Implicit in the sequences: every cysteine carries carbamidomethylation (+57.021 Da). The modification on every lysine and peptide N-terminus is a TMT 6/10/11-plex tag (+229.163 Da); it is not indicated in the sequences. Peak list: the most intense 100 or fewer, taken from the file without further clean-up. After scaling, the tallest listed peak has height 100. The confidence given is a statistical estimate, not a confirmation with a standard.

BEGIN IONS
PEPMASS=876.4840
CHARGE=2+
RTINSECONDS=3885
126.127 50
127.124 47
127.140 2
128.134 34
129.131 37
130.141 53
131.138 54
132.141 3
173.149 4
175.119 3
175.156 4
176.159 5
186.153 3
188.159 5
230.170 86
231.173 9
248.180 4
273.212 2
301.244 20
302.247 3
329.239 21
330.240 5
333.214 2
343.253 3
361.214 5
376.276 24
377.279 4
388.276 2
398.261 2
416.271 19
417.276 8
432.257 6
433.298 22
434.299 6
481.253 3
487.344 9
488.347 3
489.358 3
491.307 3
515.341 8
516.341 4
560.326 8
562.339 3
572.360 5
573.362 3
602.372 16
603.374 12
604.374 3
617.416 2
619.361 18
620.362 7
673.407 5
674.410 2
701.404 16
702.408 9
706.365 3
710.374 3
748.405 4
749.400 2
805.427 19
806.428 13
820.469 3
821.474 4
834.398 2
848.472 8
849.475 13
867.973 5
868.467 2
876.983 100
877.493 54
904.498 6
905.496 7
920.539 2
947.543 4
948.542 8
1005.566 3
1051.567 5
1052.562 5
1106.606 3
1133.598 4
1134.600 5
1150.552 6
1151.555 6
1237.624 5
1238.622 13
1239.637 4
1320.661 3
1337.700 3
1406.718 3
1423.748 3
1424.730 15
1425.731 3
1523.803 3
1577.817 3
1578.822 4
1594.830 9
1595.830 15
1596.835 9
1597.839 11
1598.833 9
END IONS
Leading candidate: VSVGEFVGEGEGK (high)
Molecular formula: C72[13C]8H128N16[15N]2O25 | Intensity explained: 62% | Backbone bonds with an ion: 12 of 12 | Order taken from the database: none
Labelled peaks: reporter ion = 126.127, reporter ion = 127.124, reporter ion = 128.134, reporter ion = 129.131, reporter ion = 130.141, reporter ion = 131.138, reporter ion iso1 = 132.141, tag ion = 230.170, tag ion iso1 = 231.173, a1 = 301.244, a1 iso1 = 302.247, b1 = 329.239, b1 iso1 = 330.240, y1 = 376.276, y1 iso1 = 377.279, a2 = 388.276, b2-H2O = 398.261, b2 = 416.271, b2 iso1 = 417.276, y2 = 433.298, y2 iso1 = 434.299, a3 = 487.344, a3 iso1 = 488.347, b3 = 515.341, b3 iso1 = 516.341, y3 = 562.339, b4 = 572.360, b4 iso1 = 573.362, y4 = 619.361, y4 iso1 = 620.362, a5 = 673.407, a5 iso1 = 674.410, b5 = 701.404, b5 iso1 = 702.408, y5 = 748.405, y6 = 805.427, y6 iso1 = 806.428, b6 = 848.472, p-NH3²⁺ = 867.973, y7 = 904.498, b7 = 947.543, y8 = 1051.567, y8 iso1 = 1052.562, b9 = 1133.598, b9 iso1 = 1134.600, y10 = 1237.624

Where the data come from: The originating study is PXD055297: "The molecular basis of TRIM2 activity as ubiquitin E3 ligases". The study covers Homo sapiens and Mus musculus. The sample: method: TMT isobaric labelling, high pH reversed-phase fractionation, nanoLC-MS/MS DDA; fraction: fraction 11. The digest was prepared with trypsin. The fragments were produced by HCD.